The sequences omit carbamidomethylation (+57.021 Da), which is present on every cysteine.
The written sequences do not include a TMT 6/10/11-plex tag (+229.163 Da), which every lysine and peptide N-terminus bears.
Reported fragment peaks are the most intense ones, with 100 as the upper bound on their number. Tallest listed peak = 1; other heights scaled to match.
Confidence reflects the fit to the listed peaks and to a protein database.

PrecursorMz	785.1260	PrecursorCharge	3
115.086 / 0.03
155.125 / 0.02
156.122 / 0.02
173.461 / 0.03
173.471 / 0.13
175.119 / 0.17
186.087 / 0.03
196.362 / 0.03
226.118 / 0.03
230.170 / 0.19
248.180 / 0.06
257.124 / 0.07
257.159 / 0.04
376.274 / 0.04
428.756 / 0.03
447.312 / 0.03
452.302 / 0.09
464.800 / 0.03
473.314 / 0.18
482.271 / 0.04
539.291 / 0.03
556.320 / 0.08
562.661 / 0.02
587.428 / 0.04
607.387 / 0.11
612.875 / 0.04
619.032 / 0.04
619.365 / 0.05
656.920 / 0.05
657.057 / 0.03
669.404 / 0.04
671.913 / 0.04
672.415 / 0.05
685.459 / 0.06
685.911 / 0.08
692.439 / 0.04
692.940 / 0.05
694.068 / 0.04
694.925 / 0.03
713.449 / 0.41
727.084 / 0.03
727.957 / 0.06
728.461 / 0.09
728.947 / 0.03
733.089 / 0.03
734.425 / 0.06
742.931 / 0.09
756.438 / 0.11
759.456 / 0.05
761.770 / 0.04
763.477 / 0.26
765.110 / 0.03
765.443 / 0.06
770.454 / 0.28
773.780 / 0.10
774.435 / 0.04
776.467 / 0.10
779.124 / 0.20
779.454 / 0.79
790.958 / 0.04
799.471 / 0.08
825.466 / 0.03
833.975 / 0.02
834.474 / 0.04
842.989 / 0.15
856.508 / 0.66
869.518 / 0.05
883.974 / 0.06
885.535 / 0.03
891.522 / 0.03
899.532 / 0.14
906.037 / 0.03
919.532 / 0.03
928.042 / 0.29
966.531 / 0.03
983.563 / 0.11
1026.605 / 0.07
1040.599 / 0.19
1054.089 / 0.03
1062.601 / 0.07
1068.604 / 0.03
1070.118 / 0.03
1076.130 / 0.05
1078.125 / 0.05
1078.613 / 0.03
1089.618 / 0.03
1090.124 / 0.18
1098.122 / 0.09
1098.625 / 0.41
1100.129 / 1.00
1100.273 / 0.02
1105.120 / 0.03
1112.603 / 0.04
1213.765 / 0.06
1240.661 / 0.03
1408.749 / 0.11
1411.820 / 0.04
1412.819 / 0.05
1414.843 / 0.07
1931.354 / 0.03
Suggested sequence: KTTRPAQENISLGPQVR (high)
Mods: only the fixed ones | Molecular formula: C96[13C]8H179N29[15N]2O30 | Monoisotopic mass: 2352.3643 Da | Taxon: Chaetomium thermophilum
Identified fragments: 175.119: y1, 230.170: tag ion, 257.159: y2-NH3, 464.800: b4-NH3++, 473.314: b4++, 482.271: y4-NH3, 539.291: y5-NH3, 556.320: y5, 587.428: b1, 612.875: b7-NH3++, 669.404: y6, 685.911: b8++, 734.425: b9-NH3++, 742.931: b9++, 756.438: y7, 779.124: precursor-H2O+++, 779.454: precursor-NH3+++, 790.958: b10-NH3++, 799.471: b10++, 833.975: b11-H2O++, 834.474: b11-NH3++, 842.989: b11++, 869.518: y8, 883.974: y16++, 899.532: b12++, 919.532: b13-NH3++, 928.042: b13++, 966.531: y9-NH3, 983.563: y9, 1040.599: b15++, 1090.124: b16++, 1112.603: y10, 1240.661: y11, 1408.749: y13

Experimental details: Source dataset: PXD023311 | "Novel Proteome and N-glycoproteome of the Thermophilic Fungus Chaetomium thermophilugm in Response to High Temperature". The sample was obtained from Thermochaetoides thermophila. Protease used: trypsin. Instrument and fragmentation method: Q Exactive Plus, HCD.